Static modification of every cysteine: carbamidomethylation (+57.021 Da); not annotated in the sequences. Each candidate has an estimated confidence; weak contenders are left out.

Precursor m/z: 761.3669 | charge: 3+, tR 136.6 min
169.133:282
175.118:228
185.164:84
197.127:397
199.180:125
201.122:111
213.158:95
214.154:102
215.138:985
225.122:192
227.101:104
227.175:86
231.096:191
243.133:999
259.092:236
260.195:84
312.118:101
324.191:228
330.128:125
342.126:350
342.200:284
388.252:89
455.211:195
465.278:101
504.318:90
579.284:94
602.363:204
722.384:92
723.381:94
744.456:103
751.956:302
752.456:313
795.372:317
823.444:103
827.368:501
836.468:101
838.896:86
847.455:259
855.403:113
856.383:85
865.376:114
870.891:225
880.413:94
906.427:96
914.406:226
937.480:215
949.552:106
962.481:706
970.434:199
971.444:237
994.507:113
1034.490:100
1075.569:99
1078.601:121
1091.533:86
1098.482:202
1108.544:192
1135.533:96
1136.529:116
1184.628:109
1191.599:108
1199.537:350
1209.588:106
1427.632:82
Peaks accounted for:
  175.12 y1
  215.14 a2
  225.12 b2-H2O
  243.13 b2
  324.19 b3-H2O
  342.13 internal PED
  342.20 b3
  455.21 internal PEDL
  579.28 y4
  795.37 y13-CH4SO²⁺
  827.37 y13²⁺
  855.40 y6
  870.89 y14²⁺
  906.43 y7-CH4SO
  914.41 y15²⁺
  970.43 y7
  971.44 y7 M+1
  1034.49 y8-CH4SO
  1098.48 y8
  1135.53 y9-CH4SO
  1136.53 y9-CH4SO M+1
  1184.63 b11
  1199.54 y9
  1427.63 y11
Peptide candidates:
1. ELVLSSPEDLTQDFEEM(+15.99)KR 99%
Mods: oxidation on M17
Calculated monoisotopic mass: 2281.0784 Da
Precursor mass error: +0.2 ppm
Explained intensity: 51%
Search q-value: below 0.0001
Order taken from the database: E1-L2, P7-E8, D9-L10, F14-E15, E16-K18

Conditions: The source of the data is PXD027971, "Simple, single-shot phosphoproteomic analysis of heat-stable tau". The study's record names Macaca mulatta and Rattus norvegicus. The sample: material: dorsolateral prefrontal cortex; time: 15.5 years of age; age group: young; extract: heat-stable fraction, total lysate (unenriched). Proteolytic enzyme: trypsin. Acquisition instrument: Q Exactive.